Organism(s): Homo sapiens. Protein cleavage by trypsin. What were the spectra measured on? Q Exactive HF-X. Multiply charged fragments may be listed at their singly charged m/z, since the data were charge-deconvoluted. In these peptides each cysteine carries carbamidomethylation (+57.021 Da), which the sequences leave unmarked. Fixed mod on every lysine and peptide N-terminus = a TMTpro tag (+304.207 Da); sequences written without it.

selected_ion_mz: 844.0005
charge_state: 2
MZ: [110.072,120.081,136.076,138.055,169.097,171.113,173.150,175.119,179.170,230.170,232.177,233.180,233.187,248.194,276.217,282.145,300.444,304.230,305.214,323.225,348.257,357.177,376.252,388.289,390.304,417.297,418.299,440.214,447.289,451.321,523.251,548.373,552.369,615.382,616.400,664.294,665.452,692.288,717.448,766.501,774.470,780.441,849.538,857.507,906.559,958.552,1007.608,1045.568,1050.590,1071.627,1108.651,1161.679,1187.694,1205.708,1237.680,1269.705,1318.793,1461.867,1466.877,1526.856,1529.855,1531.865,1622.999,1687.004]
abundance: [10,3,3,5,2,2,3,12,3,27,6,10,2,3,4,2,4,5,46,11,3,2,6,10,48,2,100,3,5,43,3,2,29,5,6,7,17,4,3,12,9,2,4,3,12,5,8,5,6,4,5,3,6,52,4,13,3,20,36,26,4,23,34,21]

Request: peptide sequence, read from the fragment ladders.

The neutral mass of the precursor (m/z 844.0005, 2+) is 1685.986 Da.

With water plus a proton (19.018) as the starting point, the y ladder from the C-terminus reads:
y1 451.321: +432.303 = K(+304.21)
y2 552.369: +101.048 = T
y3 665.452: +113.083 = L/I
y4 766.501: +101.049 = T
y(n) 1269.705: +503.204 = a stretch that the mass alone does not identify
Delta mass, final y ion to intact peptide (MH+): 417.29 = L/I with the terminal +304.21

b ions in order from the N-terminus, measured from a proton (1.007):
b1 418.299: +417.292 = L/I with the terminal +304.21
b3 616.400: +198.101 = a gap that may be P + T (this step gives no order)
b4 717.448: +101.048 = T
b5 774.470: +57.022 = G

The complement of y 766.501 lies 147.03 from b 774.470: M(+15.99)

Reading, N- to C-terminus: L[198.101 Da]TGM(+15.99)TLTK (unresolved stretches are given as masses). L = Leu or Ile.

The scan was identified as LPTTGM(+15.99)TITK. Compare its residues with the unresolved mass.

Gap 198.101 -> PT (198.100)
Total: 1685.988 Da calculated, 1685.986 Da from the precursor.

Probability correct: 0.99
Marked peaks:
418.30,b1
1205.71,y9-CH4SO
390.30,a1
305.21,whole tag
451.32,y1
552.37,y2
1687.00,prec
665.45,y3
1269.71,y9
766.50,y4
906.56,y6-CH4SO
774.47,b5
1007.61,y7-CH4SO
616.40,b3
958.55,b7-CH4SO
1108.65,y8-CH4SO
849.54,y5-CH4SO
857.51,b6-CH4SO
717.45,b4
357.18,internal-PTTG